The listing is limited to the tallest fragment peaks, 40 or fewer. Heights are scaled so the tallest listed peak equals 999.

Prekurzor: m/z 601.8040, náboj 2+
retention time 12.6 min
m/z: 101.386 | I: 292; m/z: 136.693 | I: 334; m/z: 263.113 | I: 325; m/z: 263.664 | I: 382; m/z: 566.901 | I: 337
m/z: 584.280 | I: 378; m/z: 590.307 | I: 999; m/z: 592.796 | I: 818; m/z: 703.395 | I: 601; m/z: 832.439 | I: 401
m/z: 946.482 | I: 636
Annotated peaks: [(590.307, "y5"), (703.395, "y6"), (832.439, "y7"), (946.482, "y8"), (592.796, "p-H2O++")]
Peptide call: QQNELC[Propionamide]AAVR
ID confidence: 35%
Close rivals: something else [65%]
Observed mass: 1201.593 Da

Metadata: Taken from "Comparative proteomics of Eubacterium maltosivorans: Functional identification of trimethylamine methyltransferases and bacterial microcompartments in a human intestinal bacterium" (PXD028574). Sample organism: Eubacterium maltosivorans. The sample: material: cells; medium: basal medium with 2.5 g/L peptone and 2.5 g/L yeast extract; time: late exponential phase. Protease: trypsin. Note that the data were acquired on Orbitrap Exploris 480 with HCD fragmentation.